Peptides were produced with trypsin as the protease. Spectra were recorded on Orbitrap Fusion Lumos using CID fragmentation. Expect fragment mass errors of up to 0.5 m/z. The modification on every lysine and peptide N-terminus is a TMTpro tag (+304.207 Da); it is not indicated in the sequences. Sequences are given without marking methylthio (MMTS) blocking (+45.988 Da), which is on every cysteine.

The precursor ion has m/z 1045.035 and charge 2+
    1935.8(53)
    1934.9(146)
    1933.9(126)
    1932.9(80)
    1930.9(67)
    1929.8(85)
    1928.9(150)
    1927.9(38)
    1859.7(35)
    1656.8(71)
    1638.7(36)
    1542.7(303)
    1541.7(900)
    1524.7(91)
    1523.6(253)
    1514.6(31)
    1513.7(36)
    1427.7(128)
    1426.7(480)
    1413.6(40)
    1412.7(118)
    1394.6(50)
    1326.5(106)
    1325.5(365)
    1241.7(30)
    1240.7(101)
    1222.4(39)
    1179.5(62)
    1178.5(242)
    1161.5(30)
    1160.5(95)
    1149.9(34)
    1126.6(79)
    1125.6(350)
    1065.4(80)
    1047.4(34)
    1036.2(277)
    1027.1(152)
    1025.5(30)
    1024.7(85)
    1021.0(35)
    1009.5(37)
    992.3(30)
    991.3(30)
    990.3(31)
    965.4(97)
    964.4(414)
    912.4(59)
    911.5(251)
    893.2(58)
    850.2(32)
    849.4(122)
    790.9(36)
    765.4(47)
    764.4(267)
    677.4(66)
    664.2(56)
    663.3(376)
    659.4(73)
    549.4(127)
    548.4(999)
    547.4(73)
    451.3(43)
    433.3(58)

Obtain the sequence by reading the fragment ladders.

Precursor record: m/z 1045.035 | charge 2+ | neutral mass 2088.055 Da.

The y-ion series, read from the C-terminus, with a start of 19.018 (water plus a proton):
y1 451.3: +432.3 = K(+304.21)
y2 548.4: +97.1 = P
y3 677.4: +129.0 = E
y4 764.4: +87.0 = S
y5 911.5: +147.1 = F
y6 1024.7: +113.2 = L/I
y7 1125.6: +100.9 = T
y8 1240.7: +115.1 = D
y ion 1426.7: +186.0 = tentatively W, or A + D, or E + G, or S + V, order unknown
y ion 1656.8: +230.1 = tentatively D + D, or E + T, or M + V, order unknown
From: last y ion; to: whole peptide (MH+); difference: 432.3 = Q with the terminal +304.21

Series: b; read from: N-terminus; start: a proton (1.007):
b ion 663.3: +662.3 = an open gap
b ion 849.4: +186.1 = tentatively W, or A + D, or E + G, or S + V, order unknown
b ion 964.4: +115.0 = D
b ion 1065.4: +101.0 = T
b ion 1178.5: +113.1 = L/I
b ion 1325.5: +147.0 = F
b ion 1412.7: +87.2 = S
Beyond the last b ion, up to the whole peptide (MH+, less water): 658.4 = an open gap

Partial sequence: Q{230.1}{186.1}DTLFSEPK. L = Leu or Ile.

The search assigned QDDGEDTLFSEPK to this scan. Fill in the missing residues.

- DD: calculated 230.054, observed 230.1
- GE: calculated 186.064, observed 186.1
Total: 2088.051 Da calculated, 2088.055 Da from the precursor.

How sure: almost certain, 99%
Fragment ions:
- 451.3: y1
- 548.4: y2
- 549.4: y2 isotope
- 659.4: y3-H2O
- 663.3: b3
- 664.2: b3 isotope
- 677.4: y3
- 764.4: y4
- 765.4: y4 isotope
- 849.4: b5
- 850.2: b5 isotope
- 911.5: y5
- 912.4: y5 isotope
- 964.4: b6
- 965.4: b6 isotope
- 1024.7: y6
- 1025.5: y6 isotope
- 1036.2: p-H2O^2
- 1047.4: b7-H2O
- 1065.4: b7
- 1125.6: y7
- 1126.6: y7 isotope
- 1160.5: b8-H2O
- 1178.5: b8
- 1179.5: b8 isotope
- 1240.7: y8
- 1241.7: y8 isotope
- 1325.5: b9
- 1326.5: b9 isotope
- 1394.6: b10-H2O
- 1412.7: b10
- 1413.6: b10 isotope
- 1426.7: y10
- 1427.7: y10 isotope
- 1513.7: a11
- 1523.6: b11-H2O
- 1541.7: y11 or b11
- 1656.8: y12